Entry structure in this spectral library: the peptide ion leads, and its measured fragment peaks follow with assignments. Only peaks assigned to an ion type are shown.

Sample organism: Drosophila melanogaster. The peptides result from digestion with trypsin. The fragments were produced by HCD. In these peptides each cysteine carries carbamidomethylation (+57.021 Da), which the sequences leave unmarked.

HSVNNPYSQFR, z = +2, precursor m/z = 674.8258
[101.0719,63] = immonium Q
[110.0721,999] = immonium H
[120.0817,191] = immonium F
[136.0765,131] = immonium Y
[175.1196,186] = y1
[197.1038,52] = a2
[225.0994,395] = b2
[324.1681,68] = b3
[537.2794,77] = y4
[665.8196,150] = precursor-H2O^2
[666.3207,164] = precursor-H2O^2 M+1
[797.3967,390] = y6
[911.4389,143] = y7
[1025.4850,195] = y8
[1124.5504,418] = y9
[1211.5864,395] = y10
P(correct): 99%

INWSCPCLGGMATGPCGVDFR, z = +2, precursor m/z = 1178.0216
[159.0923,592] = immonium W
[175.1197,234] = y1
[228.1355,546] = b2
[301.1303,185] = internal NW
[322.1887,999] = y2
[371.1746,203] = internal PCL
[414.2138,157] = b3
[437.2178,294] = y3
[850.3936,184] = y7
[907.4125,435] = y8
[1008.4596,274] = y9
[1079.4865,288] = y10
[1267.5571,482] = y12
[1324.5758,903] = y13
[1437.6595,215] = y14
[1694.7443,835] = y16
P(correct): 99%

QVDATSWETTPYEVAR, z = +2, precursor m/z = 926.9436
[101.0718,116] = a1
[136.0764,142] = immonium Y
[175.1197,279] = y1
[200.1403,548] = a2
[210.1248,121] = b2-H2O
[211.1083,118] = b2-NH3
[228.1351,226] = b2
[246.1572,172] = y2
[270.1100,88] = internal DAT-H2O
[288.1201,99] = internal DAT
[325.1525,216] = b3-H2O
[326.1361,266] = b3-NH3
[343.1622,221] = b3
[345.2255,143] = y3
[396.1898,195] = b4-H2O
[397.1720,213] = b4-NH3
[414.2002,151] = b4
[497.2381,139] = b5-H2O
[498.2219,247] = b5-NH3
[734.3870,999] = y6
[835.4346,376] = y7
[899.3903,101] = b8-H2O
[917.9391,173] = precursor-H2O^2
[936.4844,728] = y8
[1065.5251,893] = y9
[1251.6073,671] = y10
[1338.6387,929] = y11
[1439.6825,344] = y12
[1510.7262,125] = y13
[1625.7501,374] = y14
P(correct): 99%

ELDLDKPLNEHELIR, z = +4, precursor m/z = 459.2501
[102.0558,200] = a1
[110.0721,436] = immonium H
[175.1197,459] = y1
[215.1398,370] = a2
[225.1244,360] = b2-H2O
[288.2040,107] = y2
[334.1984,111] = y5^2
[401.2885,278] = y3
[454.2309,117] = internal PLNE
[455.7419,145] = y7^2
[512.2837,156] = y8^2
[530.3317,627] = y4
[560.8115,999] = y9^2
[624.8582,145] = y10^2
[682.3728,156] = y11^2
[682.8739,162] = y11^2 M+1
[796.4299,152] = y6
[910.4774,447] = y7
[1023.5585,137] = y8
[1120.6125,202] = y9
P(correct): 99%

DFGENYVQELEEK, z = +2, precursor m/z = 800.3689
[101.0717,97] = immonium Q
[102.0558,77] = immonium E
[120.0816,397] = immonium F
[129.1028,407] = y1-H2O
[130.0869,122] = y1-NH3
[136.0765,337] = immonium Y
[147.1135,328] = y1
[159.0775,131] = internal GE-CO
[187.0722,150] = internal GE
[235.1088,999] = a2
[258.1461,181] = y2-H2O
[263.1035,387] = b2
[276.1562,140] = y2
[301.1160,191] = internal GEN
[320.1259,138] = b3
[387.1895,202] = y3-H2O
[405.2007,132] = y3
[518.2855,173] = y4
[629.3186,93] = y5-H2O
[647.3282,127] = y5
[726.2762,102] = b6
[758.3640,114] = y6-NH3
[775.3885,316] = y6
[791.3618,85] = precursor-H2O^2
[874.4529,460] = y7
[1037.5236,323] = y8
[1151.5605,272] = y9
[1337.6316,209] = y11
P(correct): 99%